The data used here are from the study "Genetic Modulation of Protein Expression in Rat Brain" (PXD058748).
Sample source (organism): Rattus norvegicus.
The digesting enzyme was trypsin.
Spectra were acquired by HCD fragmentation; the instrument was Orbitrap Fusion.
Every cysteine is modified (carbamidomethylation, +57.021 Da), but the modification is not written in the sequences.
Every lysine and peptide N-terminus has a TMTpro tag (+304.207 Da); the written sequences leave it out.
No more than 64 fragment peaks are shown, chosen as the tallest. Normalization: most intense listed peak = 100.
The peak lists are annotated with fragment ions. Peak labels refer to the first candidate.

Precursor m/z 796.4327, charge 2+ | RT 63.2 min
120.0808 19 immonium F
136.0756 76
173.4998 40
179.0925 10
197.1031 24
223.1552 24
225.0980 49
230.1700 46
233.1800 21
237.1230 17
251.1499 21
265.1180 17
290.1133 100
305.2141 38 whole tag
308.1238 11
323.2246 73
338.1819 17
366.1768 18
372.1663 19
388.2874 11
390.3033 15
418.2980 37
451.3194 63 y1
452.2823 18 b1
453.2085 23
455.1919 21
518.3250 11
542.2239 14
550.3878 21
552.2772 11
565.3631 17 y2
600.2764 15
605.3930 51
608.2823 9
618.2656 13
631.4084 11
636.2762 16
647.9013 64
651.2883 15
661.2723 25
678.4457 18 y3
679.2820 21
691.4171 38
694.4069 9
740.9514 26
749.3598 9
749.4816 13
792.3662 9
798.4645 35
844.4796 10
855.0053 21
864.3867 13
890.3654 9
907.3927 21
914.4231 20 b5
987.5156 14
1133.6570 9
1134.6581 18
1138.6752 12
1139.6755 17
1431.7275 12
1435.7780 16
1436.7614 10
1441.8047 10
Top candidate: FSMEDLNK - probable
Modified residues: only the fixed ones | Calculated mass: 1590.8573 Da | Error: -4.0 ppm | Cleavages seen: 4 of 7 | From protein: Cyclin-dependent kinase 18 (Cdk18, O35832) | Protein's organism: Rattus norvegicus | Observed mass: 1590.851 Da